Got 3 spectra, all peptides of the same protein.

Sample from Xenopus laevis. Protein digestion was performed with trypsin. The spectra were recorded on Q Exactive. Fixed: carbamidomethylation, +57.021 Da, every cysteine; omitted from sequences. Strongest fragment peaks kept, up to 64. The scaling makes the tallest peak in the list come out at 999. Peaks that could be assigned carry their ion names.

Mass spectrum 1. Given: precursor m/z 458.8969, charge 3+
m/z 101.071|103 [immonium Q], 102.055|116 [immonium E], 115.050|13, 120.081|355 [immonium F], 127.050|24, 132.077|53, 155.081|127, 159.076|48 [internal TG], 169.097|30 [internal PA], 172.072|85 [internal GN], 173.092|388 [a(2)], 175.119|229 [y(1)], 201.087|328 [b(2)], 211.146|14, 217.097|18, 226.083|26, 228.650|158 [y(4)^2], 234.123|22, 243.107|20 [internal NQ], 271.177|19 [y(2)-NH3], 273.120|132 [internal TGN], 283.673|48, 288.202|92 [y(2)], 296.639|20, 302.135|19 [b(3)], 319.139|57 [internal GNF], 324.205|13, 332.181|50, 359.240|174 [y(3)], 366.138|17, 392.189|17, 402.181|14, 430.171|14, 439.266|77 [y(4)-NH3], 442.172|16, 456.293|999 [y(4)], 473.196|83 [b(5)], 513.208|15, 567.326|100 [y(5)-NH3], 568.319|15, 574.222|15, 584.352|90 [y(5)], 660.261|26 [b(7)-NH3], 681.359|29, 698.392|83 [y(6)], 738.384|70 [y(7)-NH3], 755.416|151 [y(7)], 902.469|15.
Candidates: {"AETGNFGNQPALR": 0.99}

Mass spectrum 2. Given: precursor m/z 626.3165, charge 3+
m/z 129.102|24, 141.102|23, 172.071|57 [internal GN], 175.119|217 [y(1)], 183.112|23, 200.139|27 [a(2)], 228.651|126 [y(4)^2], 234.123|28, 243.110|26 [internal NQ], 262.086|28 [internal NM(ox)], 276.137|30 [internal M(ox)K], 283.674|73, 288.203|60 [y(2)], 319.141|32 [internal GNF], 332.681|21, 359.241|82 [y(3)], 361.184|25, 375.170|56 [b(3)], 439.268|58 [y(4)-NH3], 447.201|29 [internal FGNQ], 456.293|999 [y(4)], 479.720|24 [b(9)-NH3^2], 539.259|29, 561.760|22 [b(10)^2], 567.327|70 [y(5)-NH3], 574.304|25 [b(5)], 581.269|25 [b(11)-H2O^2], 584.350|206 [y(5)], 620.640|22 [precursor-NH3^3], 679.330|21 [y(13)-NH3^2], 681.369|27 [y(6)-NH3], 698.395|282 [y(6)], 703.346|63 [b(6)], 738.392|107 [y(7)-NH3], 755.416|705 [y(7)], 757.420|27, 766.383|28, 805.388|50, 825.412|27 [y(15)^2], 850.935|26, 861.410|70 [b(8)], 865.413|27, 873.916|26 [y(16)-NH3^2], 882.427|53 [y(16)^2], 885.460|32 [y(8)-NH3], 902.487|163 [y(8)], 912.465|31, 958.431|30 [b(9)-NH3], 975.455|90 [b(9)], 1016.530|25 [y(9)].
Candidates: {"INM(ox)KAETGNFGNQPALR": 0.99}

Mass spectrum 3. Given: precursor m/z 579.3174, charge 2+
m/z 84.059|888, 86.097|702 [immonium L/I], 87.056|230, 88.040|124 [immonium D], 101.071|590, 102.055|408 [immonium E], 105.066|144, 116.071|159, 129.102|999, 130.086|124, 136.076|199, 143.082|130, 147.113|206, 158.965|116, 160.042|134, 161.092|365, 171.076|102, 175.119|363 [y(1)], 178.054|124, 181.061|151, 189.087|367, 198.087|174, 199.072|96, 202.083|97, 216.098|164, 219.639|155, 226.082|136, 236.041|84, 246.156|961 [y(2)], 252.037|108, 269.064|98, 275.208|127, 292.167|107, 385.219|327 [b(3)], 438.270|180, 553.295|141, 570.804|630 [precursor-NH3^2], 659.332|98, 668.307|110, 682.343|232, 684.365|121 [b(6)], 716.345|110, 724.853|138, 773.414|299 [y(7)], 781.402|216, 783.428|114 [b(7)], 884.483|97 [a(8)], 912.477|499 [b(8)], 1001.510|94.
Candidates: {"RLDAEVVEAR": 0.99}

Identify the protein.
Vitellogenin-A2 (P18709).